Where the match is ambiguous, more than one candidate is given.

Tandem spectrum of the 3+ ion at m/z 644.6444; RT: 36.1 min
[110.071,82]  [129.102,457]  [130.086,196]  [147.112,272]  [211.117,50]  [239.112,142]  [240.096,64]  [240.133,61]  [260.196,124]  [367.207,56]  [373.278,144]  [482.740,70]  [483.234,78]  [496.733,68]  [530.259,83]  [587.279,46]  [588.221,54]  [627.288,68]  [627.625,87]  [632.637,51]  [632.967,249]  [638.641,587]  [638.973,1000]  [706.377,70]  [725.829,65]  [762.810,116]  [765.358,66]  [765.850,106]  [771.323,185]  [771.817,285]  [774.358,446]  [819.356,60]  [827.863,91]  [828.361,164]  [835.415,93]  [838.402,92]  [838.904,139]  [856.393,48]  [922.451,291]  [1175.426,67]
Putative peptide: QQKPYNNHSEMSDLLK
Match confidence: firm, 99%
Calculated monoisotopic mass: 1930.9207 Da
Mass error: -4.8 ppm
Matched intensity: 84%
Source protein: m7GpppN-mRNA hydrolase (DCP2, Q8IU60)
Precursor neutral mass: 1930.911 Da
Residues whose order the peaks leave open: Y5-N6, M11-D13
What each peak is: 147.11 y1 +K, 260.20 y2 +L, 373.28 y3 +L, 706.38 y6 +MSD, 835.42 y7 +E, 922.45 y8 +S, 530.26 y9²⁺ +H, 587.28 y10²⁺ +N, 725.83 y12²⁺ +YN, 774.36 y13²⁺ +P, 838.40 y14²⁺ +K, 129.10 y1-H2O, 130.09 y1-NH3, 765.36 y13-H2O²⁺, 765.85 y13-NH3²⁺, 239.11 b2-H2O, 240.10 b2-NH3, 367.21 b3-H2O, 856.39 b7-NH3, 496.73 b8-H2O²⁺, 771.32 b13-H2O²⁺, 771.82 b13-NH3²⁺, 827.86 b14-H2O²⁺, 828.36 b14-NH3²⁺, 638.64 prec-H2O³⁺, 638.97 prec-NH3³⁺, 110.07 H immonium, 838.90 y14²⁺ isotope

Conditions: Sample origin: Homo sapiens. Fragmented by HCD.